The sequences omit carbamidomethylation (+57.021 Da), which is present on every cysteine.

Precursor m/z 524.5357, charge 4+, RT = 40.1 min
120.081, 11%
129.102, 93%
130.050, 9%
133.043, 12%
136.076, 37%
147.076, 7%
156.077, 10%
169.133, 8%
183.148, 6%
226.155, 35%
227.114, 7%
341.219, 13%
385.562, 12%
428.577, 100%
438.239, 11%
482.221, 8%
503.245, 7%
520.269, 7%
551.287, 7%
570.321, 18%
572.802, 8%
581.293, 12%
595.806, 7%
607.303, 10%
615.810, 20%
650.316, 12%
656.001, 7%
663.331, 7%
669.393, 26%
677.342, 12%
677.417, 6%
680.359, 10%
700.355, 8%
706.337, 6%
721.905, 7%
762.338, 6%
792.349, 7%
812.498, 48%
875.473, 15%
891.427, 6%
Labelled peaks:
m/z 341.219: y3
m/z 570.321: y5
m/z 669.393: y6
m/z 551.287: b9++
m/z 615.810: b10++
m/z 226.155: y2-H2O
m/z 607.303: b10-NH3++
m/z 520.269: prec-NH3++++
m/z 133.043: Imm-C(cam)
Sequences that fit:
- KIKELNNTCEPVVTQPKP: 0.90
Elemental formula: C91H155N25O29S
Calculated monoisotopic mass: 2094.1143 Da
Precursor mass error: -0.3 ppm
Intensity explained: 23%
Bond coverage: 5 of 17
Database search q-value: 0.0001
Protein: Heat shock protein 105 kDa (HSPH1, Q92598)
Position in protein: 788-805
Organism: Homo sapiens
Order not shown by the fragments: K1-C9, P11-V12, T14-Q15, P16-P18

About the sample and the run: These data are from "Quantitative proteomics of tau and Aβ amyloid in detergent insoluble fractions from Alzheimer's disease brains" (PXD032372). The sample under study is from Homo sapiens. Sample conditions: material: frontal cortex; clinical group: Alzheimer's disease. Digestion protease: Lys-N. MS2 spectra: HCD, acquired on Orbitrap Eclipse.